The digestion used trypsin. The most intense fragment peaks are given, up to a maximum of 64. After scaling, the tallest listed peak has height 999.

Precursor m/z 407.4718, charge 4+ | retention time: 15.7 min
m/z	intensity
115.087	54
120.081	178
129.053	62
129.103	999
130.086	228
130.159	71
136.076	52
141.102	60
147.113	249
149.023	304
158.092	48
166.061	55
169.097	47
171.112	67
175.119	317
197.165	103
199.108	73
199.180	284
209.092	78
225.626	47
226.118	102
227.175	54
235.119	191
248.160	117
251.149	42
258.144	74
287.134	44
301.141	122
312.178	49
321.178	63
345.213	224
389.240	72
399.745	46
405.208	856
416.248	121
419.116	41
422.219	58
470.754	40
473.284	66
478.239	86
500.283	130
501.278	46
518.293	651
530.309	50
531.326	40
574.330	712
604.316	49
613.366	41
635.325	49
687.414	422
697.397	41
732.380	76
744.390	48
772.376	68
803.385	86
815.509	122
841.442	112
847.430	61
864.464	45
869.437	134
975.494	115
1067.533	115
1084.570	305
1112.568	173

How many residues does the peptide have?
14 residues long.

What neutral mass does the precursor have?
With 1.00728 as the proton mass, (m/z − 1.00728) × 4 = 1625.858 Da.

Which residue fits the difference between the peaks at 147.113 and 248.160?
The separation is 101.047, consistent with threonine (T) at residue mass 101.048.

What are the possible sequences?
DKPHLQQQHVAPTK 99%

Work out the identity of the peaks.
129.103 y(1)-H2O, 147.113 y(1), 130.086 y(1)-NH3, 345.213 y(3), 1112.568 b(9), 416.248 y(4), 248.160 y(2), 975.494 b(8), 226.118 b(2)-H2O, 478.239 b(4), 732.380 b(13)-NH3 2+, 847.430 b(7)